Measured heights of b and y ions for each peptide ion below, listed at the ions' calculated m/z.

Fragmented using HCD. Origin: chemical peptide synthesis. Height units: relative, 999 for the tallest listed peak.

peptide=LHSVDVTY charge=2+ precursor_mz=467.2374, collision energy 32
```
182.081 | 999 [y(1)]
251.150 | 170 [b(2)]
283.129 | 100 [y(2)]
338.182 | 50 [b(3)]
552.278 | 170 [b(5)]
596.293 | 20 [y(5)]
651.346 | 110 [b(6)]
752.394 | 70 [b(7)]
```

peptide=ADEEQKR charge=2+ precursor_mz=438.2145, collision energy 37
```
175.119 | 999 [y(1)]
187.071 | 509 [b(2)]
303.214 | 280 [y(2)]
316.114 | 60 [b(3)]
345.182 | 150 [y(5) 2+]
402.696 | 300 [y(6) 2+]
431.272 | 529 [y(3)]
560.315 | 859 [y(4)]
689.358 | 849 [y(5)]
804.385 | 400 [y(6)]
```

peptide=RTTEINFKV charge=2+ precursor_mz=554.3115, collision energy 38
```
118.086 | 20 [y(1)]
246.181 | 190 [y(2)]
258.156 | 20 [b(2)]
359.204 | 40 [b(3)]
393.250 | 20 [y(3)]
488.246 | 719 [b(4)]
601.330 | 380 [b(5)]
715.373 | 999 [b(6)]
862.442 | 240 [b(7)]
990.537 | 30 [b(8)]
```

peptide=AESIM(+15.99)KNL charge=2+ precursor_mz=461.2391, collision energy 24
```
132.102 | 260 [y(1)]
201.087 | 939 [b(2)]
246.145 | 30 [y(2)]
288.119 | 120 [b(3)]
361.199 | 180 [y(6) 2+]
374.240 | 150 [y(3)]
395.692 | 180 [b(7) 2+]
401.203 | 30 [b(4)]
425.721 | 90 [y(7) 2+]
521.275 | 310 [y(4)]
634.359 | 130 [y(5)]
676.333 | 70 [b(6)]
721.391 | 999 [y(6)]
790.376 | 240 [b(7)]
850.434 | 80 [y(7)]
```

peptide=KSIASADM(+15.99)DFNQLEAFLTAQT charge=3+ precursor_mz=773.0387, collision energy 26
```
120.066 | 420 [y(1)]
248.124 | 370 [y(2)]
329.218 | 110 [b(3)]
400.255 | 210 [b(4)]
420.209 | 70 [y(4)]
468.211 | 150 [b(9) 2+]
487.287 | 90 [b(5)]
541.745 | 120 [b(10) 2+]
558.325 | 100 [b(6)]
598.766 | 270 [b(11) 2+]
662.796 | 999 [b(12) 2+]
673.352 | 110 [b(7)]
719.338 | 400 [b(13) 2+]
783.859 | 280 [b(14) 2+]
819.377 | 629 [b(15) 2+]
820.387 | 100 [b(8)]
880.441 | 90 [y(8)]
892.912 | 280 [b(16) 2+]
935.414 | 310 [b(9)]
949.454 | 150 [b(17) 2+]
1082.482 | 300 [b(10)]
1196.525 | 160 [b(11)]
```

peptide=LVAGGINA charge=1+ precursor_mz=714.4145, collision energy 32
```
204.098 | 999 [y(2)]
213.160 | 599 [b(2)]
284.197 | 213 [b(3)]
317.182 | 146 [y(3)]
341.218 | 240 [b(4)]
374.203 | 67 [y(4)]
398.240 | 986 [b(5)]
431.225 | 186 [y(5)]
502.262 | 386 [y(6)]
511.324 | 320 [b(6)]
601.330 | 40 [y(7)]
625.367 | 107 [b(7)]
```

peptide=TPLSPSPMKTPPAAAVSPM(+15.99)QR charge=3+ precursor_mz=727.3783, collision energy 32
```
175.119 | 150 [y(1)]
199.108 | 380 [b(2)]
274.136 | 70 [y(4) 2+]
303.178 | 20 [y(2)]
312.192 | 320 [b(3)]
317.652 | 50 [y(5) 2+]
399.224 | 460 [b(4)]
522.269 | 110 [y(10) 2+]
547.266 | 240 [y(4)]
569.302 | 30 [b(11) 2+]
570.795 | 999 [y(11) 2+]
583.309 | 70 [b(6)]
621.319 | 50 [y(12) 2+]
634.298 | 440 [y(5)]
680.361 | 30 [b(7)]
685.366 | 40 [y(13) 2+]
688.866 | 50 [b(14) 2+]
724.384 | 60 [b(15) 2+]
733.366 | 280 [y(6)]
799.413 | 100 [y(15) 2+]
804.403 | 220 [y(7)]
842.929 | 30 [y(16) 2+]
875.440 | 230 [y(8)]
891.456 | 180 [y(17) 2+]
934.971 | 110 [y(18) 2+]
939.497 | 110 [b(9)]
946.477 | 110 [y(9)]
991.514 | 50 [y(19) 2+]
1040.544 | 180 [b(10)]
1043.530 | 270 [y(10)]
1137.597 | 20 [b(11)]
1140.583 | 420 [y(11)]
1241.631 | 100 [y(12)]
1376.724 | 20 [b(14)]
```

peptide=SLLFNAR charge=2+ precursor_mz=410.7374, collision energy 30
```
175.119 | 50 [y(1)]
201.123 | 280 [b(2)]
246.156 | 20 [y(2)]
310.679 | 30 [y(5) 2+]
314.207 | 20 [b(3)]
360.199 | 150 [y(3)]
507.267 | 609 [y(4)]
620.352 | 999 [y(5)]
733.436 | 10 [y(6)]
```

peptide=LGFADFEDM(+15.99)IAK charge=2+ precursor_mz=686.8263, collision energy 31
```
147.113 | 130 [y(1)]
171.113 | 250 [b(2)]
218.150 | 200 [y(2)]
318.181 | 559 [b(3)]
331.234 | 110 [y(3)]
389.218 | 100 [b(4)]
435.207 | 40 [y(7) 2+]
478.269 | 170 [y(4)]
504.245 | 110 [b(5)]
528.239 | 20 [y(9) 2+]
593.296 | 270 [y(5)]
601.774 | 50 [y(10) 2+]
722.339 | 450 [y(6)]
869.407 | 579 [y(7)]
895.383 | 30 [b(8)]
984.434 | 999 [y(8)]
1042.419 | 40 [b(9)]
1055.471 | 849 [y(9)]
1202.540 | 100 [y(10)]
1259.561 | 290 [y(11)]
```

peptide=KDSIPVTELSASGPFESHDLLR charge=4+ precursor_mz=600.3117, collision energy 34
```
175.119 | 999 [y(1)]
244.129 | 139 [b(2)]
288.203 | 302 [y(2)]
401.287 | 209 [y(3)]
444.245 | 534 [b(4)]
508.762 | 163 [y(8) 2+]
516.314 | 232 [y(4)]
541.298 | 139 [b(5)]
557.288 | 837 [y(9) 2+]
585.799 | 720 [y(10) 2+]
629.315 | 790 [y(11) 2+]
640.366 | 349 [b(6)]
653.373 | 256 [y(5)]
664.833 | 349 [y(12) 2+]
708.349 | 604 [y(13) 2+]
740.405 | 651 [y(6)]
741.414 | 395 [b(7)]
764.891 | 139 [y(14) 2+]
765.396 | 139 [b(15) 2+]
869.448 | 418 [y(7)]
870.457 | 674 [b(8)]
983.541 | 116 [b(9)]
1016.516 | 209 [y(8)]
1113.569 | 209 [y(9)]
1170.590 | 163 [y(10)]
```

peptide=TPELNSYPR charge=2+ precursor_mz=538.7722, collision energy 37
```
175.119 | 90 [y(1)]
199.108 | 659 [b(2)]
272.172 | 270 [y(2)]
328.150 | 230 [b(3)]
435.235 | 130 [y(3)]
441.234 | 30 [b(4)]
488.248 | 300 [y(8) 2+]
522.267 | 340 [y(4)]
636.310 | 789 [y(5)]
749.394 | 999 [y(6)]
878.437 | 819 [y(7)]
975.489 | 150 [y(8)]
```